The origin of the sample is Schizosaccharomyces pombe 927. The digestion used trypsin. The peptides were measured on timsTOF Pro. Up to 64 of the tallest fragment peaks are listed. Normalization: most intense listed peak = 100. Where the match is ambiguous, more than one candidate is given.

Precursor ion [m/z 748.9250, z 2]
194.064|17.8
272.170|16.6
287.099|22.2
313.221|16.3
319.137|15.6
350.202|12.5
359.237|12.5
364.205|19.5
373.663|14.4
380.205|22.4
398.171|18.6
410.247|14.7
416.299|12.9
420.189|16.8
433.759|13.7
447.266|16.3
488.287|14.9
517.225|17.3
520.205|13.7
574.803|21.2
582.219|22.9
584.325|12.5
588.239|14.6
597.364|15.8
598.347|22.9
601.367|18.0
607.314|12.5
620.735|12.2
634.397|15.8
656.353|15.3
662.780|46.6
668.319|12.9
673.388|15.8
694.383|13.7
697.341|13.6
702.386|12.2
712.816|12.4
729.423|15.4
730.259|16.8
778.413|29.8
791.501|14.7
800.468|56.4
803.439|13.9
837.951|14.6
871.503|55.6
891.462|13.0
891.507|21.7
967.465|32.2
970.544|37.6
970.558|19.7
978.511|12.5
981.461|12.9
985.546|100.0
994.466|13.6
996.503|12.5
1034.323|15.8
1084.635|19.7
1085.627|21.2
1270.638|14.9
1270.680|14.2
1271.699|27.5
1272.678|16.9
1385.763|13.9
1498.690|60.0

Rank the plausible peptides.
ILGEVNAAQLEIAR
Chance of being right: 99%
Other candidates: none in contention

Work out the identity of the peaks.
{"y3+": 359.237, "y4+": 488.287, "y5+": 601.367, "y6+": 729.423, "y7+": 800.468, "y8+": 871.503, "y9+": 985.546, "y12+": 1270.680}

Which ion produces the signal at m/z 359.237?
m/z 359.237 is labelled y3+, which refers to the last 3 residues (IAR), charge 1+.

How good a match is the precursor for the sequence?
Theory gives m/z 748.9252; the error is then -0.3 ppm.

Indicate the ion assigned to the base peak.
For m/z 985.546, the assignment is y9+: the last 9 residues (NAAQLEIAR), charge 1+.

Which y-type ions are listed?
y3, y4, y5, y6, y7, y8, y9 and y12.